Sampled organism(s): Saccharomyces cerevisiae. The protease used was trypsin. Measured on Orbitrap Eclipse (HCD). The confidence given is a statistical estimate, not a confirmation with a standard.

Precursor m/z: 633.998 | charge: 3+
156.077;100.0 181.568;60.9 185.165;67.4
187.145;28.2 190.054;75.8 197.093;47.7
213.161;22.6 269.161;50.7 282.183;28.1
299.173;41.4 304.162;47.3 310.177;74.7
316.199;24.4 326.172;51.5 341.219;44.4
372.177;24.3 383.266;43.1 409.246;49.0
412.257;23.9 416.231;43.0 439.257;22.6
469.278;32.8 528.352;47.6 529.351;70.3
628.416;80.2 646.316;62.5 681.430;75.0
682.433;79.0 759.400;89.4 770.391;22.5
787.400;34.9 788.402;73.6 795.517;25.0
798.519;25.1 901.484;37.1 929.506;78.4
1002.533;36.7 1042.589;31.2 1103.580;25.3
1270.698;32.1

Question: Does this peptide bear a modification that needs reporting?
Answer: Yes, the peptide carries acetylation on the N-terminus, oxidation on M1 and acetylation on K9.

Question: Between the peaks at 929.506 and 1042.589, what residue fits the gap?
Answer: That is a gap of 113.083, so it matches leucine or isoleucine (L/I) (residue mass 113.084).

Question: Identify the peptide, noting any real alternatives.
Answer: (+42.01)-M(+15.99)ETPLDLLK(+42.01)LNLDER (99%)

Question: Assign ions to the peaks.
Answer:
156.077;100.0[?] 181.568;60.9[?] 185.165;67.4[?]
187.145;28.2[?] 190.054;75.8[b1] 197.093;47.7[?]
213.161;22.6[?] 269.161;50.7[?] 282.183;28.1[?]
299.173;41.4[?] 304.162;47.3[y2] 310.177;74.7[?]
316.199;24.4[?] 326.172;51.5[internal PLD] 341.219;44.4[internal LNL]
372.177;24.3[?] 383.266;43.1[?] 409.246;49.0[?]
412.257;23.9[?] 416.231;43.0[?] 439.257;22.6[internal PLDL]
469.278;32.8[?] 528.352;47.6[?] 529.351;70.3[?]
628.416;80.2[?] 646.316;62.5[y5] 681.430;75.0[?]
682.433;79.0[?] 759.400;89.4[y6] 770.391;22.5[?]
787.400;34.9[?] 788.402;73.6[?] 795.517;25.0[?]
798.519;25.1[?] 901.484;37.1[?] 929.506;78.4[y7]
1002.533;36.7[?] 1042.589;31.2[y8] 1103.580;25.3[?]
1270.698;32.1[y10]

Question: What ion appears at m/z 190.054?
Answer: The peak at m/z 190.054 comes from b1, that is, the first residue (M), charge 1+.

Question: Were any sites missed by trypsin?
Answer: No.

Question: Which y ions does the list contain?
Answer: y2, y5, y6, y7, y8 and y10.

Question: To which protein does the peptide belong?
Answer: LSM complex subunit LSM3 (LSM3, P57743), residues 1 to 15.